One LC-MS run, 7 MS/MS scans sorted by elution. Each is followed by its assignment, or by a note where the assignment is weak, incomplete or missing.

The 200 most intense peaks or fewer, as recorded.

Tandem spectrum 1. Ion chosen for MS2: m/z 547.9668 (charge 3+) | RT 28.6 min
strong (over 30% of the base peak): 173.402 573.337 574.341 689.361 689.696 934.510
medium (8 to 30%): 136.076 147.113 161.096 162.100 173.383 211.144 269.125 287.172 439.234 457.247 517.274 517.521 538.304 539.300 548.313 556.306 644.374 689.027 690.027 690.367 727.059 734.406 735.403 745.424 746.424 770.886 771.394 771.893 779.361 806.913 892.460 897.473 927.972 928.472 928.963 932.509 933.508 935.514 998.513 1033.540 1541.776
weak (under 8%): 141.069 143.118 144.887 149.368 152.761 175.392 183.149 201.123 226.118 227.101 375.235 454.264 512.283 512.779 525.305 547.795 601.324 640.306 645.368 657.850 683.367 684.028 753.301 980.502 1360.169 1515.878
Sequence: YKVTQ[Deamidated]LYTAPTSIR (0.85)
Fragment matches: 573.34 y5, 574.34 y5 M+1, 136.08 imm. Y, 287.17 y5(2+), 745.42 y7, 734.41 b6, 644.37 y6, 746.42 y7 M+1, 897.47 b7, 998.51 b8, 556.31 y5-17, 735.40 b6 M+1, 980.50 b8-18, 375.24 y3

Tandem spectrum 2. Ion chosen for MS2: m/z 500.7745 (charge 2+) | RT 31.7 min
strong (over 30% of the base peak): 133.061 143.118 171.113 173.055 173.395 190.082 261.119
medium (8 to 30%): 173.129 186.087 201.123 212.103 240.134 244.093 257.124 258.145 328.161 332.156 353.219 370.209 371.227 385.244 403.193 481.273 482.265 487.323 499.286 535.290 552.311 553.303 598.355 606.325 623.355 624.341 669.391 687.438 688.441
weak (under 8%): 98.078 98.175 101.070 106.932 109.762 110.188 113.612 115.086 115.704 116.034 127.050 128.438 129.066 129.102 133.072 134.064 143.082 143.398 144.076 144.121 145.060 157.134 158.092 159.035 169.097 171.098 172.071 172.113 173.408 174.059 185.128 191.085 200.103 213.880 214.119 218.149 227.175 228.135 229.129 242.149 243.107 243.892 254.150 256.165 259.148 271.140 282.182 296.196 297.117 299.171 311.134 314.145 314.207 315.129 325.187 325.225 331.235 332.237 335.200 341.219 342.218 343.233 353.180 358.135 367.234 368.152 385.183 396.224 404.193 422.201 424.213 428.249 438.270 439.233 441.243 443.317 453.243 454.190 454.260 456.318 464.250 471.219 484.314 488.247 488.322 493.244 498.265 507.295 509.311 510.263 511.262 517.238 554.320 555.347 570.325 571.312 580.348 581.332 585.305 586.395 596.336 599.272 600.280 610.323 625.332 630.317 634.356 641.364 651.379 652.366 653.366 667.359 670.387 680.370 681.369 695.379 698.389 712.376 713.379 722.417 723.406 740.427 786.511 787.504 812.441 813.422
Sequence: AVSLLNAAAGN (0.99)
Fragment matches: 133.06 y1, 173.06 y2-17, 190.08 y2, 143.12 a2, 171.11 b2, 261.12 y3, 258.15 b3, 240.13 b3-18, 353.22 b4-18, 257.12 internal NAA, 669.39 b7, 328.16 internal NAAA, 332.16 y4, 201.12 internal SL, 403.19 y5, 371.23 b4, 244.09 y3-17, 186.09 internal NA, 173.13 internal SL-28, 598.36 b6, 370.21 internal LNAA, 299.17 internal LNA, 143.08 internal AA, 652.37 b7-17, 517.24 y6, 723.41 b8-17, 484.31 b5, 343.23 a4, 740.43 b8, 651.38 b7-18, 314.21 internal SLL, 341.22 internal LLN, 228.14 internal LN, 200.10 internal AAG, 214.12 internal AAA, 314.15 y4-18, 722.42 b8-18, 271.14 internal AAAG, 296.20 internal SLL-18, 581.33 b6-17, 456.32 a5, 315.13 y4-17, 129.07 internal AG, 227.18 internal LL, 134.06 y1 M+1, 428.25 internal SLLN, 243.11 y3-18, 580.35 b6-18, 172.07 y2-18, 653.37 b7-17 M+1, 191.09 y2 M+1, 630.32 y7, 144.12 a2 M+1, 404.19 y5 M+1, 259.15 b3 M+1, 116.03 y1-17, 158.09 internal NA-28, 115.09 internal AA-28, 101.07 internal AG-28

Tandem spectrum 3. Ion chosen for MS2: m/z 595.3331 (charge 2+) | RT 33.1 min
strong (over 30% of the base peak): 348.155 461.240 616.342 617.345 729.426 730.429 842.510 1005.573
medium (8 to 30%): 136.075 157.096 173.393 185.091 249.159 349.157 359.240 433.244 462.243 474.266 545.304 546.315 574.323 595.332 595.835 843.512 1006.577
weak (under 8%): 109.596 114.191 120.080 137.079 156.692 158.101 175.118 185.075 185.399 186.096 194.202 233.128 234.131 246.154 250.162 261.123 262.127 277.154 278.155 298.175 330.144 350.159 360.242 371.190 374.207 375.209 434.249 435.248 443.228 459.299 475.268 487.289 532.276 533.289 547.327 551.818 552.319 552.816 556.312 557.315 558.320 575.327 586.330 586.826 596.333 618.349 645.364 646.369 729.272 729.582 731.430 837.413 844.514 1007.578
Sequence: SPYLIAADLAR (0.99)
Fragment matches: 729.43 y7, 616.34 y6, 730.43 y7 M+1, 348.16 b3, 842.51 y8, 617.35 y6 M+1, 461.24 b4, 1005.57 y9, 843.51 y8 M+1, 545.30 y5, 136.08 imm. Y, 1006.58 y9 M+1, 185.09 b2, 157.10 a2, 433.24 a4, 595.84 p(2+) M+1, 359.24 y3, 595.33 p(2+), 574.32 b5, 349.16 b3 M+1, 249.16 internal YL-28, 462.24 b4 M+1, 474.27 y4, 261.12 internal PY, 551.82 y10(2+), 552.32 y10(2+) M+1, 374.21 internal PYL, 330.14 b3-18, 277.15 internal YL, 731.43 y7 M+2, 443.23 b4-18, 175.12 y1, 844.51 y8 M+2, 575.33 b5 M+1, 1007.58 y9 M+2, 233.13 internal PY-28, 618.35 y6 M+2, 596.33 p(2+) M+2, 434.25 a4 M+1, 645.36 b6, 556.31 b5-18, 552.82 y10(2+) M+2, 375.21 internal PYL M+1, 360.24 y3 M+1, 646.37 b6 M+1, 586.33 p-18(2+), 137.08 imm. Y M+1, 246.15 y2, 475.27 y4 M+1, 371.19 internal IAAD, 234.13 internal PY-28 M+1, 278.16 internal YL M+1, 487.29 internal PYLI, 158.10 a2 M+1, 350.16 b3 M+2, 186.10 b2 M+1, 435.25 a4 M+2, 262.13 internal PY M+1, 250.16 internal YL-28 M+1

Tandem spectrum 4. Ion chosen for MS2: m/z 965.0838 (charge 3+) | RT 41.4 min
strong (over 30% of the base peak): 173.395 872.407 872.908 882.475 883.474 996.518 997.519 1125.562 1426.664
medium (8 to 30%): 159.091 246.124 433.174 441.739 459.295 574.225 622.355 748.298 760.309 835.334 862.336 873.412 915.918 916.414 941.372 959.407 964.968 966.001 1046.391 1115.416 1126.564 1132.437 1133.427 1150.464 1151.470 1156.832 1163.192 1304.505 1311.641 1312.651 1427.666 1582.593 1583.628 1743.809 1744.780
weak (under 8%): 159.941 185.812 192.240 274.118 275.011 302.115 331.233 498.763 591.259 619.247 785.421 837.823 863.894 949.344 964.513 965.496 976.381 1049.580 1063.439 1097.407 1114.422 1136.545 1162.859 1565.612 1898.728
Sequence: SWGNQ[Deamidated]WSESSPGYDWENPYYQALK (0.50) / SWGN[Deamidated]QWSESSPGYDWENPYYQALK (0.45)
Fragment matches for the first candidate: 882.48 y7, 996.52 y8, 872.41 y14(2+), 872.91 y14(2+) M+1, 1125.56 y9, 883.47 y7 M+1, 997.52 y8 M+1, 1426.66 y11, 159.09 imm. W, 1311.64 y10, 433.17 internal PGYD, 441.74 y7(2+), 1582.59 b14, 873.41 y14(2+) M+2, 1150.46 b10, 1427.67 y11 M+1, 622.36 y5, 1132.44 b10-18, 1126.56 y9 M+1, 915.92 y15(2+), 1312.65 y10 M+1, 1304.51 b12, 748.30 internal PGYDWE, 760.31 b6, 1743.81 y14, 1133.43 b10-17, 1046.39 b9-17, 459.30 y4, 246.12 a2, 574.23 b5, 1151.47 b10 M+1, 959.41 p-17(3+), 916.41 y15(2+) M+1, 785.42 y6, 976.38 b8, 331.23 y3, 274.12 b2, 863.89 y14-17(2+), 498.76 y8(2+), 302.12 internal DW

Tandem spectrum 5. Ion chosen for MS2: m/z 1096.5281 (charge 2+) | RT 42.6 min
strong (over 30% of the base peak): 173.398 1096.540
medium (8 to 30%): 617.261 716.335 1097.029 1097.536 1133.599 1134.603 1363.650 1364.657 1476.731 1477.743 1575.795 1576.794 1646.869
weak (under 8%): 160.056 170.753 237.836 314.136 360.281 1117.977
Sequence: PESMTAVLDDPYILYYSSK (0.90)
Fragment matches: 1096.54 p(2+), 1476.73 y12, 1477.74 y12 M+1, 1363.65 y11, 1133.60 y9, 1575.80 y13, 1646.87 y14, 1364.66 y11 M+1, 716.34 b7, 1134.60 y9 M+1, 617.26 b6, 1576.79 y13 M+1, 314.14 b3

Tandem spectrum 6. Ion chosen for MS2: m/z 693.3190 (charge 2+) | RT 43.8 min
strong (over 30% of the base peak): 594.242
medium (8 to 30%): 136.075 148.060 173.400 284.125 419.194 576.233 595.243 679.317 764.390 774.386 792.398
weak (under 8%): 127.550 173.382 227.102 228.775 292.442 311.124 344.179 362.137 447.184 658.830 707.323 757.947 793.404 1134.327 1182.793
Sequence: MTELFGLPEGYE (0.90)
Fragment matches: 594.24 y5, 792.40 b7, 595.24 y5 M+1, 136.08 imm. Y, 774.39 b7-18, 148.06 y1, 679.32 b6, 284.13 internal PEG, 576.23 y5-18, 707.32 y6, 311.12 y2, 362.14 b3, 793.40 b7 M+1, 344.18 internal TEL, 227.10 internal PE

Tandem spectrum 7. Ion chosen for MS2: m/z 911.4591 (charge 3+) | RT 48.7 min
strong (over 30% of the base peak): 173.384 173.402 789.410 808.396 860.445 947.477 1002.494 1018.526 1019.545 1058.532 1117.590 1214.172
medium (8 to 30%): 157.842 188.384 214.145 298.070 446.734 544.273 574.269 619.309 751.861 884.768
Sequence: IDPLEGFTETEAAQLVASAGIEEVSR (0.90)
Fragment matches: 789.41 y7, 1018.53 y10, 947.48 y9, 860.45 y8, 1117.59 y11, 1002.49 b9, 619.31 y5

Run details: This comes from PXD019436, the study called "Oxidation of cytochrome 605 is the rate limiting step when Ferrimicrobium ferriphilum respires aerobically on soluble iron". Species of origin: Ferrimicrobium acidiphilum DSM 19497. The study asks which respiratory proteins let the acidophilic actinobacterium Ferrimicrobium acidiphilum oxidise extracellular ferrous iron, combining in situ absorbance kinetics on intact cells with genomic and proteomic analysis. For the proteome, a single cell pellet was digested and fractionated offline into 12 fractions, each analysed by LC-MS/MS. Cells lysed in 1% SDS with sonication, reduced with TCEP, alkylated with iodoacetamide, chloroform-methanol precipitated, trypsin digested, SepPak cleaned, basic reverse phase fractionated into 12 fractions; nano C18 LC on Orbitrap Fusion, DDA HCD. Recorded for this sample: run type: fraction series; strain: DSM 19497; material: cells; fraction: basic reverse phase fraction 10. The protease here was trypsin. The mass spectrometer used was Orbitrap Fusion, with HCD as the fragmentation method.